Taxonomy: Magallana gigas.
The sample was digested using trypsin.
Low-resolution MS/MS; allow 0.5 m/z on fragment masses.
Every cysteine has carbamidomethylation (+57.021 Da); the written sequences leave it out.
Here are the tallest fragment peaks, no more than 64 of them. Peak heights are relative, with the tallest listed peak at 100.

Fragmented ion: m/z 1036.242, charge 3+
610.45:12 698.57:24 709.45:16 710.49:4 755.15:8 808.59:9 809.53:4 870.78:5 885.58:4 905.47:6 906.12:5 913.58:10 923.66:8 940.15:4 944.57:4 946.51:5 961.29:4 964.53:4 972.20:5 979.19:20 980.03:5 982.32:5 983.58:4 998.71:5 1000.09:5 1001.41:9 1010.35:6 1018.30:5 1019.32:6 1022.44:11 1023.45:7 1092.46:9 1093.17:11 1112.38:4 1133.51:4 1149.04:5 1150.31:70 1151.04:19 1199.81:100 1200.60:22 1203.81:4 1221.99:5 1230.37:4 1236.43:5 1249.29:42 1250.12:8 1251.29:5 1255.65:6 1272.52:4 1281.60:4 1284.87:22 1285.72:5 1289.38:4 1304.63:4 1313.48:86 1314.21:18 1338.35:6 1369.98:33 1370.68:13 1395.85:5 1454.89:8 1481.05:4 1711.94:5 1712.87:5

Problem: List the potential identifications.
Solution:
1) VVAVIGAVVDVQFDDALPQILNALEVKDR - confident

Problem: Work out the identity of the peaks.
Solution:
ion	m/z
y21^2+	1199.81
y24^2+	1313.48
y20^2+	1150.31
y22^2+	1249.29
y25^2+	1369.98
y23^2+	1284.87
y17^2+	979.19
b8	709.45
b7	610.45
b11	1022.44
y25^3+	913.58
b9	808.59
y19^2+	1092.46
y27^2+	1454.89
b10	923.66
y13^2+	755.15
b11 M+1	1023.45
y12	1395.85
b17	1711.94
b17 M+1	1712.87
b9 M+1	809.53
y8	944.57
b8 M+1	710.49

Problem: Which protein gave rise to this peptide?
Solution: ATP synthase subunit beta (A0A8W8M9U1), residues 61 to 89 (not unique: other genes encoding it, 2).

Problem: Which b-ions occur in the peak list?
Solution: b7, b8, b9, b10, b11 and b17.

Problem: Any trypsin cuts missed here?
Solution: 1 skipped, after K27.